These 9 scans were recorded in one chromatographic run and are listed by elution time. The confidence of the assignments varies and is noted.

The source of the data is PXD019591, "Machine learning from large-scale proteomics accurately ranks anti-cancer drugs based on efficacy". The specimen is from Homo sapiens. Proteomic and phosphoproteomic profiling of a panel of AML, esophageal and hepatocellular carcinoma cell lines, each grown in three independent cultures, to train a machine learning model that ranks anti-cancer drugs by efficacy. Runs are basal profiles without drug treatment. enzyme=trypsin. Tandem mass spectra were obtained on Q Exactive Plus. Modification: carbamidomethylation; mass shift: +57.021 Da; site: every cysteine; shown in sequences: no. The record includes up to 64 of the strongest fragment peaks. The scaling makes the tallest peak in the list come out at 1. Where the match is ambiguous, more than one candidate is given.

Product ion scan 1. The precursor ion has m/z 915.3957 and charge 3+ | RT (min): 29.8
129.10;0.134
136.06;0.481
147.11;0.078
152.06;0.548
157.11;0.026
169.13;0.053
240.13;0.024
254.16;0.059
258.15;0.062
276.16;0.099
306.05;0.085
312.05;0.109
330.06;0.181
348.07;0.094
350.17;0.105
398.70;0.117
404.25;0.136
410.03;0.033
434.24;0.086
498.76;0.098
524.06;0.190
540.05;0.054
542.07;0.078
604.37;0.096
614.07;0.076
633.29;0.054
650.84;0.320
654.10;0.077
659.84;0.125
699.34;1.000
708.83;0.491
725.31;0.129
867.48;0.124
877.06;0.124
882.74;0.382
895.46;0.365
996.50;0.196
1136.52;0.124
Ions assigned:
  129.10 y1-H2O
  147.11 y1
  254.16 b2
  258.15 y2-H2O
  276.16 y2
  350.17 b6++
  398.70 b7++
  404.25 y3
  498.76 b9++
  604.37 y5
  633.29 y10++
  699.34 b6
  725.31 y12-H3PO4++
  882.74 p-H3PO4+++
  895.46 b8
  996.50 b9
  1136.52 y9
First choice: RPTETNPVTSNS(ph)DEECNETVKEK
How sure: moderate
Runners-up: RPTETNPVTS(ph)NSDEECNETVKEK (very weak)
Too few site-determining ions to place the modification firmly.

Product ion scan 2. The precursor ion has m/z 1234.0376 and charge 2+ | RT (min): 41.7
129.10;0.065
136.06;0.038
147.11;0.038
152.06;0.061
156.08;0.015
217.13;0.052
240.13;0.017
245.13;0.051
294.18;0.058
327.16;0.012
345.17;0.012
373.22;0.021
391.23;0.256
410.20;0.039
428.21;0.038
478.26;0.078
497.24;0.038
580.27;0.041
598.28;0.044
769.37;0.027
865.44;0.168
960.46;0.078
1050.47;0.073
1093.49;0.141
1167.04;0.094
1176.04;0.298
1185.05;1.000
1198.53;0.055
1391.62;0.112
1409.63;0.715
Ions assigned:
  129.10 y1-H2O
  147.11 y1
  217.13 internal PF-CO
  245.13 internal PF
  294.18 y2
  327.16 b4-H2O
  345.17 b4
  373.22 y3-H2O
  391.23 y3
  428.21 b5-H2O
  478.26 y4
  769.37 y14++
  865.44 y8
  960.46 b10-H3PO4
  1093.49 y10-H2O
  1185.05 p-H3PO4++
  1198.53 y11
  1391.62 y13-H2O
  1409.63 y13
First choice: SISGTS(ph)TSEKPNSMDTANTSPFK
How sure: very weak
Runners-up: SISGTSTS(ph)EKPNSMDTANTSPFK (very weak); SISGT(ph)STSEKPNSMDTANTSPFK (very weak); SISGTST(ph)SEKPNSMDTANTSPFK (very weak)
Too few site-determining ions to place the modification firmly.

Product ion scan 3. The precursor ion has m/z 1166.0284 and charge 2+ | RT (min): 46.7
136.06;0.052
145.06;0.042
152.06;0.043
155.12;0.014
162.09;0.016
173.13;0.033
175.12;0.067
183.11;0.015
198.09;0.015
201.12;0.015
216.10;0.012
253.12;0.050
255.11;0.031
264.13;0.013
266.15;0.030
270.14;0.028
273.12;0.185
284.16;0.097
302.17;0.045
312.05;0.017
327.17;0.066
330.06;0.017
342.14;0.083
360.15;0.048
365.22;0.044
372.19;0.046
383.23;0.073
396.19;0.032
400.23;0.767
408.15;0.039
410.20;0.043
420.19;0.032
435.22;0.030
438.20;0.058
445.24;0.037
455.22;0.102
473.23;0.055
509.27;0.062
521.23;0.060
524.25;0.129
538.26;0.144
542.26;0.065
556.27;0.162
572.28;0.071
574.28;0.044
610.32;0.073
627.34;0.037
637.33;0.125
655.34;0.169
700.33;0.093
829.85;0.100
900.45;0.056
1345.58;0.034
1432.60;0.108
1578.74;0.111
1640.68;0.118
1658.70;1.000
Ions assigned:
  145.06 b2
  173.13 internal SL-CO
  175.12 y1
  183.11 internal SL-H2O
  198.09 internal QS-H2O
  201.12 internal SL
  216.10 internal QS
  255.11 b3-H2O
  273.12 b3
  284.16 internal SLT-H2O
  302.17 internal SLT
  342.14 b4-H2O
  360.15 b4
  400.23 y3
  445.24 a5
  455.22 b5-H2O
  473.23 b5
  556.27 b6-H2O
  572.28 y5
  574.28 b6
  655.34 b7-H2O
  700.33 y6
  829.85 y14++
  900.45 y8
  1345.58 y11
  1432.60 y12
  1640.68 y14-H2O
  1658.70 y14
First choice: SGQSLTVPESTY(ph)TSIQGDPQR
How sure: strong
Share of listed intensity explained: 70%

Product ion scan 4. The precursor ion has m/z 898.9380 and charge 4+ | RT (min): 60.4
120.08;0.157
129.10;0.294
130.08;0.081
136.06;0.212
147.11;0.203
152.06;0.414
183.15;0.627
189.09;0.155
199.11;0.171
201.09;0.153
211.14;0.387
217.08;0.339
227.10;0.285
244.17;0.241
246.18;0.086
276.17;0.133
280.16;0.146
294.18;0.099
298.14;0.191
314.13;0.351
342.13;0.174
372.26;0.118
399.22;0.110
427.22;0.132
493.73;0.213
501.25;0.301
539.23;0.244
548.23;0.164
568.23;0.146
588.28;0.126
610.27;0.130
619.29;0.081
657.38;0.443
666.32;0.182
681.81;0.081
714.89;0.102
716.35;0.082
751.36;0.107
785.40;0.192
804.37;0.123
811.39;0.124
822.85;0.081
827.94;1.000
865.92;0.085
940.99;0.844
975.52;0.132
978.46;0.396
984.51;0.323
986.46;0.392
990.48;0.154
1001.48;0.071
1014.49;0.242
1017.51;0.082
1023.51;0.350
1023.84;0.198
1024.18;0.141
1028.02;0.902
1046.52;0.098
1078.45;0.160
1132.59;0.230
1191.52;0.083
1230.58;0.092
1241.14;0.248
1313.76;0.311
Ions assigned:
  120.08 immonium F
  129.10 y1-H2O
  130.08 y1-NH3
  147.11 y1
  183.15 internal PL-CO
  189.09 a2
  199.11 internal PT
  211.14 internal PL
  217.08 b2
  227.10 internal EP
  244.17 y2
  314.13 b3
  342.13 internal PED
  372.26 y3
  399.22 a4
  427.22 b4
  568.23 internal PEPED
  588.28 internal PTFNQ
  657.38 y12++
  714.89 y13++
  811.39 y22+++
  827.94 y15++
  940.99 y17++
  975.52 y9
  984.51 y18++
  1014.49 b9
  1023.84 y27+++
  1028.02 y19++
  1230.58 b11-H3PO4
  1241.14 y23-H3PO4++
  1313.76 y12
First choice: SEPLPTFNQFS(ph)PISSPEPEDPIKDNGFGIKPK
How sure: very strong
Share of listed intensity explained: 62%

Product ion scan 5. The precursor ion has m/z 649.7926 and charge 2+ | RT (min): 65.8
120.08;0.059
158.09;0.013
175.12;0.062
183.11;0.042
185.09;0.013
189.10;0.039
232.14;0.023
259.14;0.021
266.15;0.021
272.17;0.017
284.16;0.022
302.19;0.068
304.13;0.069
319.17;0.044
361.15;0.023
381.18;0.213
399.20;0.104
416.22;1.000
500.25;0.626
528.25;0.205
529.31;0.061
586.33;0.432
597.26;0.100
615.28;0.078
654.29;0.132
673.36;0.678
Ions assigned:
  120.08 immonium F
  158.09 y1-NH3
  175.12 y1
  185.09 internal PS
  232.14 y2
  284.16 a3
  319.17 y3
  381.18 b4-H3PO4
  399.20 y4-NH3
  416.22 y4
  528.25 b5-H3PO4
  529.31 y5
  586.33 y6
  615.28 b6-H3PO4
  673.36 y7
First choice: (pyro)-QSIS(ph)FSGLPSGR
How sure: strong
Runners-up: (pyro)-QS(ph)ISFSGLPSGR (very weak)
Too few site-determining ions to place the modification firmly.
Share of listed intensity explained: 72%

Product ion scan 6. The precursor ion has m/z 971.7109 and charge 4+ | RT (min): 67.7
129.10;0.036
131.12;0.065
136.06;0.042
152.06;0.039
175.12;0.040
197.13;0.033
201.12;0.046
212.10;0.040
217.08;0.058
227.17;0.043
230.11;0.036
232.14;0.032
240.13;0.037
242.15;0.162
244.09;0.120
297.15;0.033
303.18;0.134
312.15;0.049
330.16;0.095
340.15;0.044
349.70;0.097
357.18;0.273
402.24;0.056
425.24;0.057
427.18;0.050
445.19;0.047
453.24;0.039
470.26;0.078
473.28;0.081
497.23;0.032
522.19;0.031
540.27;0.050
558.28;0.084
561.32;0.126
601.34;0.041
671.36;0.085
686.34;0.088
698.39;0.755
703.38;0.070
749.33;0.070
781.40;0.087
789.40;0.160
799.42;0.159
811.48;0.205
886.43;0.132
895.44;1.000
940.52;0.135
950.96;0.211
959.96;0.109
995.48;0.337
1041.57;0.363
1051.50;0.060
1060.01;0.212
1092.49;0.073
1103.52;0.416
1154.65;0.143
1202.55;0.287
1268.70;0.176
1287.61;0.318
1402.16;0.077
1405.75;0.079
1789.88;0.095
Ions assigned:
  175.12 y1
  201.12 internal IS
  212.10 internal ATG-H2O
  217.08 internal SE
  227.17 internal LL
  230.11 internal ATG
  232.14 y2
  242.15 b2
  244.09 internal QD
  297.15 internal PQA
  303.18 y3
  312.15 internal ISE-H2O
  330.16 internal ISE
  340.15 b3-NH3
  349.70 y7++
  357.18 b3
  402.24 y4
  427.18 internal EAEP
  445.19 internal DISE
  453.24 b4-NH3
  470.26 b4
  473.28 y5
  522.19 internal PDGDH
  540.27 b5-NH3
  601.34 y6
  686.34 b6
  698.39 y7
  703.38 y13++
  781.40 b7-H2O
  789.40 y15++
  799.42 b7
  811.48 y8
  886.43 y17-H2O++
  895.44 y17++
  940.52 y9
  950.96 y18-H2O++
  959.96 y18++
  995.48 y19++
  1041.57 y10
  1060.01 y20++
  1103.52 y21++
  1154.65 y11
  1202.55 y23-H3PO4++
  1268.70 y12
  1287.61 y25-H3PO4++
  1402.16 y28-H3PO4++
  1405.75 y13
  1789.88 y17
First choice: LQDISELLATGAGLS(ph)ESEAEPDGDHNITELPQAVAGR
How sure: strong
Runners-up: LQDISELLATGAGLSES(ph)EAEPDGDHNITELPQAVAGR (very weak)
Too few site-determining ions to place the modification firmly.
Share of listed intensity explained: 90%

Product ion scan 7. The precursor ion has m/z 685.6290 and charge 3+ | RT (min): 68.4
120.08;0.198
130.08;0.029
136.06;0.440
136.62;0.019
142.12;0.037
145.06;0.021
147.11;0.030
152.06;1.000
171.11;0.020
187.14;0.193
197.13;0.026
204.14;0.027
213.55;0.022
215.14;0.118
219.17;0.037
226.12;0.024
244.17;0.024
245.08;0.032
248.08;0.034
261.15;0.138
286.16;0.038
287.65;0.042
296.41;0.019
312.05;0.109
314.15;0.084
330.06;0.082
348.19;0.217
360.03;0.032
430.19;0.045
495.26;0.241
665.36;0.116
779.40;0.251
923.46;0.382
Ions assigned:
  120.08 immonium F
  130.08 y1-NH3
  145.06 internal GS
  147.11 y1
  171.11 internal GL
  187.14 a2
  197.13 b2-H2O
  204.14 y2
  215.14 b2
  245.08 internal DE
  261.15 y3
  348.19 y4
  495.26 y5
  665.36 y7
  779.40 y9
  923.46 y11
First choice: LTDEDFS(ph)PFGSGGGLFSGGK
How sure: strong
Share of listed intensity explained: 49%

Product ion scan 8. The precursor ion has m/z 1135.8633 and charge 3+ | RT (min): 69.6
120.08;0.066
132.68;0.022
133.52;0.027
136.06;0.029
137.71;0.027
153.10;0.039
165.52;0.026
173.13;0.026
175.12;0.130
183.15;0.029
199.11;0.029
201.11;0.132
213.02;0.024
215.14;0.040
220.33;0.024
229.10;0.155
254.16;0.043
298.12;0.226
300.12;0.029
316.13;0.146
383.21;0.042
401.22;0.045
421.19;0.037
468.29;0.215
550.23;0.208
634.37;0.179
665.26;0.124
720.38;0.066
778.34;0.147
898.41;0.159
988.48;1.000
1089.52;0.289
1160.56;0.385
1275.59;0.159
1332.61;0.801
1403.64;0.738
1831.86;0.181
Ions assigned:
  175.12 y1
  199.11 internal TP
  215.14 b2
  229.10 internal PM
  254.16 internal PR
  298.12 internal SPM-H2O
  316.13 internal SPM
  421.19 y3
  468.29 b4
  550.23 y4
  634.37 b6-H3PO4
  665.26 y5
  778.34 y6
  898.41 b8-H2O
  988.48 y8
  1089.52 y9
  1160.56 y10
  1275.59 y11
  1332.61 y12
  1403.64 y13
  1831.86 y17
First choice: LTPRPS(ph)PSPMIESTPMSIAGDATPLLDEMDR
How sure: moderate
Runners-up: LTPRPSPS(ph)PMIESTPMSIAGDATPLLDEMDR (very weak)
Too few site-determining ions to place the modification firmly.

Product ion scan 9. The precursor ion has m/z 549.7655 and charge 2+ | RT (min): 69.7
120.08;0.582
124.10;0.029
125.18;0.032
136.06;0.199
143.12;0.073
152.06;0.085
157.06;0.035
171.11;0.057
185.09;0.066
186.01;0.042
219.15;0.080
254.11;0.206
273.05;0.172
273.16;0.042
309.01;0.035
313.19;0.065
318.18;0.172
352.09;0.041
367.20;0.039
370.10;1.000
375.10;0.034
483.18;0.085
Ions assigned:
  120.08 immonium F
  143.12 a2
  171.11 b2
  185.09 internal PS
  186.01 y1
  273.05 y2
  313.19 internal QAL
  318.18 b3
  352.09 y3-H2O
  370.10 y3
  483.18 y4
First choice: GLFVQALPSS(ph)
How sure: strong
Runners-up: GLFVQALPS(ph)S (very weak)
Too few site-determining ions to place the modification firmly.
Share of listed intensity explained: 74%